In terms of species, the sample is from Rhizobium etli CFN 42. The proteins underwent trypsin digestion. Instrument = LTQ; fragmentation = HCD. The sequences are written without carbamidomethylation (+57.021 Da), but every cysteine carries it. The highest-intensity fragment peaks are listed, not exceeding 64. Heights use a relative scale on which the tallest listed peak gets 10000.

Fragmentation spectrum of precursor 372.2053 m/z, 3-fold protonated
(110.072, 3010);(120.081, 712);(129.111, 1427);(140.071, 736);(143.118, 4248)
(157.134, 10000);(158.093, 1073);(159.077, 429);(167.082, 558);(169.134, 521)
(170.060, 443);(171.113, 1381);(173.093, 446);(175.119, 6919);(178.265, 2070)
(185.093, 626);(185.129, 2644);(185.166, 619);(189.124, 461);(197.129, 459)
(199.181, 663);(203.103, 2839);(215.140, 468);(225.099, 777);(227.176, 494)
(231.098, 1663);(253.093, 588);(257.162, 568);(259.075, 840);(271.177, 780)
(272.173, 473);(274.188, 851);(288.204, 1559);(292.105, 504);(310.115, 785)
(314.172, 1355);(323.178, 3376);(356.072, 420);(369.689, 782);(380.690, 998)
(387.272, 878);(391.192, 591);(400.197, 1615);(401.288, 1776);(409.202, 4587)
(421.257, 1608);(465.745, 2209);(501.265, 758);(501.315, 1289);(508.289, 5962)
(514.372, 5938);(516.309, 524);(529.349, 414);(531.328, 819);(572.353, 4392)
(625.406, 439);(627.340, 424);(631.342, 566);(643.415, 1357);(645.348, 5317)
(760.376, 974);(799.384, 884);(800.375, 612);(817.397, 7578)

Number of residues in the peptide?
10 residues in total.

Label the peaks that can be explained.
157.134 [a2]; 817.397 [y7]; 175.119 [y1]; 508.289 [y4]; 645.348 [y5]; 409.202 [y7++]; 143.118 [internal-IG-CO]; 323.178 [y5++]; 110.072 [H immonium]; 185.129 [b2]; 465.745 [y8++]; 400.197 [y7-H2O++]; 421.257 [y3]; 171.113 [internal-IG]; 314.172 [y5-H2O++]; 158.093 [y1-NH3]; 380.690 [y6++]; 760.376 [y6]; 799.384 [y7-H2O]; 274.188 [y2]; 310.115 [internal-GDH]; 225.099 [internal-HS]; 501.265 [y9++]; 120.081 [F immonium]; 800.375 [y7-NH3]; 253.093 [internal-DH]; 257.162 [y2-NH3]; 627.340 [y5-H2O]

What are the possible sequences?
{"IAIGDHSFVR": "high"}